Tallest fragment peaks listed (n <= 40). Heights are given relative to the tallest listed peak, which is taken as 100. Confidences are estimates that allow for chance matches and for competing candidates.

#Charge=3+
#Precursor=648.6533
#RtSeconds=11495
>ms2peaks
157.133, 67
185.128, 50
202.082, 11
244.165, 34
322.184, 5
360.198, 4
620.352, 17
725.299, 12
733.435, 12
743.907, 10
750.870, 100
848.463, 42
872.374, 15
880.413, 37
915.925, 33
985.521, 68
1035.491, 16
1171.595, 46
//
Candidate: IAGSDPTMWHDIFLANR, probability 0.99
Elemental formula: C87H130N24O25S
Monoisotopic mass: 1942.9360 Da
Mass error: +1.1 ppm
Bonds covered: 9 of 16
Source protein: 3-phosphoshikimate 1-carboxyvinyltransferase (aroA, Q88M05)
Position in protein: 235-251
Protein's organism: Pseudomonas putida
Observed mass: 1942.938 Da
Residues whose order the peaks leave open: G3-D5, P6-M8, F13-L14, A15-R17
Peak assignments: a2 = 157.133; b2 = 185.128; y3 = 360.198; y5 = 620.352; y6 = 733.435; y12 2+ = 750.870; y7 = 848.463; y15 2+ = 880.413; y16 2+ = 915.925; y8 = 985.521; y9 = 1171.595

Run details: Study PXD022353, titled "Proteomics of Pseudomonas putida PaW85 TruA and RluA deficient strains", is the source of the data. The material is from Pseudomonas putida KT2440. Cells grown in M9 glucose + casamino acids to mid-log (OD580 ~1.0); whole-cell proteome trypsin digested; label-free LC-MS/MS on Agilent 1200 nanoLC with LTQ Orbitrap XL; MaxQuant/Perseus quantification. Recorded for this sample: strain: PaW85 (KT2440 isogenic); material: whole cells; genotype: truA deletion; medium: M9 glucose + casamino acids; time: mid-log phase. Proteins were cut into peptides with trypsin. Source instrument: LTQ Orbitrap XL.